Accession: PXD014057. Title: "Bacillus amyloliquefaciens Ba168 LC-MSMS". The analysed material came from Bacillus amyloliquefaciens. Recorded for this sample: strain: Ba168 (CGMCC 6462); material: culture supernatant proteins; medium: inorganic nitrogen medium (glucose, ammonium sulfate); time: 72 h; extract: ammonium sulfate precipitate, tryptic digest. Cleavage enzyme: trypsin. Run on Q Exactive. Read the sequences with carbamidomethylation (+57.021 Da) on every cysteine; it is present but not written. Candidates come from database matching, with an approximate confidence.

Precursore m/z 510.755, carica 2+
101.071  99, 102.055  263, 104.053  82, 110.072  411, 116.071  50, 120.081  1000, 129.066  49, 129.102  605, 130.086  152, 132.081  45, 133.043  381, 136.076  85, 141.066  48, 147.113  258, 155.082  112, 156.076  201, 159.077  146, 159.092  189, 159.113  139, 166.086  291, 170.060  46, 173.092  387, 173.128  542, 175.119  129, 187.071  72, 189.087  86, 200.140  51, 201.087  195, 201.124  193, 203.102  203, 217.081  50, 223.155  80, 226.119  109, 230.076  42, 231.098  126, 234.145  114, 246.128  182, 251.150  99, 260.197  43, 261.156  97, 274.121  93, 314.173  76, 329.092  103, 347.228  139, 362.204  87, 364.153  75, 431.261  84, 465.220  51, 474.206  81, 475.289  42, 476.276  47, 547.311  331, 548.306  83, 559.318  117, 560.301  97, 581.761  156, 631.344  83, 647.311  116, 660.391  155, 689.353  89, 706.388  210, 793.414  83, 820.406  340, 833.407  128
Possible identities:
1. AECIAELSK [0.99]
Chemical formula: C42H73N11O16S
Matched intensity: 30%
Cleavages seen: 7 of 8
Order not shown by the fragments: A1-E2
Ions assigned: 102.055 = imm. E, 129.102 = y1-H2O, 130.086 = y1-NH3, 133.043 = imm. C(cam), 147.113 = y1, 173.092 = a2, 201.087 = b2, 234.145 = y2, 347.228 = y3, 474.206 = b4, 476.276 = y4, 547.311 = y5, 660.391 = y6